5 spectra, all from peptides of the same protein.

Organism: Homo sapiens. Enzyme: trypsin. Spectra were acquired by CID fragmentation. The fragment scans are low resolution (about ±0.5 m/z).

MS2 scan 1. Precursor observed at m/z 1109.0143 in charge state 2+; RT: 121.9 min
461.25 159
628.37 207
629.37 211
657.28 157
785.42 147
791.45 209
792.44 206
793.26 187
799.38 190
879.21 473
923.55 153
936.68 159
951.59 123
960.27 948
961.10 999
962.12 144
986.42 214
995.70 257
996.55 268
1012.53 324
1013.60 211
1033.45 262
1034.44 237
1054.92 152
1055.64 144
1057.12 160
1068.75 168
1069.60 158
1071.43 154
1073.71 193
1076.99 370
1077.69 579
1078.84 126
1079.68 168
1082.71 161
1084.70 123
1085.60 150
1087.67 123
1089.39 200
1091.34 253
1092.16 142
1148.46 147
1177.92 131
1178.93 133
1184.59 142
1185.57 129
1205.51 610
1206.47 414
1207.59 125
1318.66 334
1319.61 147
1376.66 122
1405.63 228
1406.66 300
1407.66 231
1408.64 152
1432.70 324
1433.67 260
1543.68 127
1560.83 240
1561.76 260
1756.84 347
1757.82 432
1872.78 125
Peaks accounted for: y6 (799.38), y8 (1033.45), y9 (1148.46), y10 (1205.51), y11 (1318.66), y12 (1432.70), y13 (1560.83), y15 (1756.84), y15^2+ (879.21), y16^2+ (936.68), b4 (461.25), b6 (657.28), b7 (785.42), b9 (1012.53), b10 (1069.60), b11 (1184.59), y13-NH3 (1543.68), a6 (629.37), b9 isotope (1013.60), b11 isotope (1185.57), y10 isotope (1206.47), y11 isotope (1319.61), y12 isotope (1433.67), y13 isotope (1561.76), y15 isotope (1757.82)
Candidates:
  VM(ox)VDPVQNLGDSFYC(cam)SIEK (prob. 99%)

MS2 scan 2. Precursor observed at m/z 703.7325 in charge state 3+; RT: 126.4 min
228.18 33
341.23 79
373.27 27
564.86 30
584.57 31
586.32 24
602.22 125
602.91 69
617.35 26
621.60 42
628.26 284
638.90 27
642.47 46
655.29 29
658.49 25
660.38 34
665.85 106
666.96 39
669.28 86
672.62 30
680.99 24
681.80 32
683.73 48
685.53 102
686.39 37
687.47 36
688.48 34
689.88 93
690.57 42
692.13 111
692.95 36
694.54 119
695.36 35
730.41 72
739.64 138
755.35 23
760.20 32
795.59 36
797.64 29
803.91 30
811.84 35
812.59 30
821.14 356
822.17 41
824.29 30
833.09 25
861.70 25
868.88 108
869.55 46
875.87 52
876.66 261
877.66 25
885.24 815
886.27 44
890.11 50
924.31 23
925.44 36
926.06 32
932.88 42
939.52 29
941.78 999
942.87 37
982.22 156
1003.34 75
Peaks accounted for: y3 (373.27), y10^2+ (564.86), y12^2+ (689.88), y13^2+ (739.64), y14^2+ (821.14), y15^2+ (885.24), y16^2+ (941.78), y16^3+ (628.26), y17^3+ (665.85), b2 (228.18), b3 (341.23), b15^2+ (868.88), b17^2+ (982.22)
Candidates:
  NLIQYVHLGQEGIRDLIK (prob. 99%)

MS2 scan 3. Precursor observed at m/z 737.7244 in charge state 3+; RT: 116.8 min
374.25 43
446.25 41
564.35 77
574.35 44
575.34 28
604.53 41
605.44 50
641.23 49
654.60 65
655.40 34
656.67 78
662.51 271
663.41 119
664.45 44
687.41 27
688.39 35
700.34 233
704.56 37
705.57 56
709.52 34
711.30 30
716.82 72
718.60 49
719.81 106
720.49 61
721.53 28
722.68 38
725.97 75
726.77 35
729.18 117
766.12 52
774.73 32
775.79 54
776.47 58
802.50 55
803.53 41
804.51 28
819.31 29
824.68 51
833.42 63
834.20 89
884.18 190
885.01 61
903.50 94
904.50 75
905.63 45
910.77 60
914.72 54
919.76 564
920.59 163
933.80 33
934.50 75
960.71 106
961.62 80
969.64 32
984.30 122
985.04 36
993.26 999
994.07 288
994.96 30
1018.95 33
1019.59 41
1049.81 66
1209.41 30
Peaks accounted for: y4 (564.35), y6 (776.47), y12^2+ (719.81), y14^2+ (833.42), y15^2+ (884.18), y16^2+ (919.76), y17^2+ (993.26), y18^3+ (700.34), b3 (374.25), y17-H2O^2+ or y17-NH3^2+ (984.30)
Candidates:
  ILM(ox)ATDLDSEDKSLVYIIR (prob. 99%)

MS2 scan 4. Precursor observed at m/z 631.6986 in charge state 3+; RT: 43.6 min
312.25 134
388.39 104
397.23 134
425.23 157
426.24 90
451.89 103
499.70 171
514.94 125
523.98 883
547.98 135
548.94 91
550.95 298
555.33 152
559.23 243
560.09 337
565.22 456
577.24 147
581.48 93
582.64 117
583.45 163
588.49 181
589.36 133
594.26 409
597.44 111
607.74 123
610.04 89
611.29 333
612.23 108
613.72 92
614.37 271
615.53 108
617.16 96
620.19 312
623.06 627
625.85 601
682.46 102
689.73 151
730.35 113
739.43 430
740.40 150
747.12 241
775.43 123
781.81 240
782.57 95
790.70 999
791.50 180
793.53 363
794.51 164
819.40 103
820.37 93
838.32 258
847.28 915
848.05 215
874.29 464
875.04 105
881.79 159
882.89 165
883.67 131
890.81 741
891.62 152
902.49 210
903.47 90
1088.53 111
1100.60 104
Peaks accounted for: y3 (397.23), y5 (597.44), y7 (793.53), y10^2+ (582.64), y13^2+ (747.12), y14^2+ (790.70), y15^2+ (847.28), y15^3+ (565.22), y16^2+ (890.81), y16^3+ (594.26), b7 (730.35), b10 (1100.60), b10^2+ (550.95), b16^2+ (874.29), y12^2+ or b13-H2O^2+ (689.73), parent-H2O^3+ (625.85), y7 isotope (794.51)
Candidates:
  ISISDVDNKKPVVTIHK (prob. 99%)

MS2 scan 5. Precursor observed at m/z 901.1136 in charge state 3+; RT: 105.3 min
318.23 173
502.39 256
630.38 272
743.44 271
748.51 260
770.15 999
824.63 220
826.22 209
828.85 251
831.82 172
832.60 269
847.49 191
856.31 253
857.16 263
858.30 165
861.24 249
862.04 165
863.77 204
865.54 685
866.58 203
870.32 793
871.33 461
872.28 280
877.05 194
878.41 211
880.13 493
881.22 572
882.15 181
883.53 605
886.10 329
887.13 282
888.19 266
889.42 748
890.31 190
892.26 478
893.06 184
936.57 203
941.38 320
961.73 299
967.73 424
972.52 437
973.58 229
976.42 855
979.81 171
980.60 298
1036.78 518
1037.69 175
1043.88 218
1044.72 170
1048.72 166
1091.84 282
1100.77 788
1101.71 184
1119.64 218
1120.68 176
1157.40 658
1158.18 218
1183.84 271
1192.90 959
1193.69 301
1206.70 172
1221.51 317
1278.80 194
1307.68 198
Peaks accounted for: y3 (318.23), y5 (502.39), y6 (630.38), y7 (743.44), y9 (972.52), y10 (1119.64), y11 (1206.70), y12 (1307.68), y16^2+ (832.60), y17^2+ (881.22), b8 (941.38), b14^2+ (748.51), b16^2+ (865.54), b18^2+ (979.81), b19^2+ (1036.78), b20^2+ (1100.77), b21^2+ (1157.40), b22^2+ (1192.90), b23^2+ (1221.51), y9 isotope (973.58), y10 isotope (1120.68)
Candidates:
  GHLEC(cam)TDQPGVSITSFTQLQLAGNK (prob. 99%)

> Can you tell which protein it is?
FRAS1-related extracellular matrix protein 2 (FREM2, Q5SZK8).